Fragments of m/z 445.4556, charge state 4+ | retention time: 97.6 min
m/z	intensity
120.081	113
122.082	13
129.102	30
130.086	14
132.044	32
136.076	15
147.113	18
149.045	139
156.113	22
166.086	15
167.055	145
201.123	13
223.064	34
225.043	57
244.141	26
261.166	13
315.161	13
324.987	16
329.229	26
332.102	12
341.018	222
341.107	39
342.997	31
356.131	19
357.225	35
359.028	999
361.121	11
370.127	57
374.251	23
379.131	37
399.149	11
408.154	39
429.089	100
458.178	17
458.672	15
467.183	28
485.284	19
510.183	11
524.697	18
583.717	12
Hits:
1. RSIQFVDWC[Carbamidomethyl]PTGFK with a calcium ion in place of two protons (+37.947 Da) (unlocalised) [tentative, 40%]
2. something else [tentative, 60%]
Peaks accounted for:
120.081: F immonium
129.102: y1-H2O
130.086: y1-NH3
147.113: y1
244.141: b2
329.229: a3
357.225: b3
485.284: b4
524.697: y8++

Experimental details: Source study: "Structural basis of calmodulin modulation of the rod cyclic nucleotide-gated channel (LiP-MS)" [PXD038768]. Organism of origin: Bos taurus. The sample: material: rod outer segment membranes. Digest: trypsin. MS/MS on Orbitrap Exploris 480, fragmentation by HCD.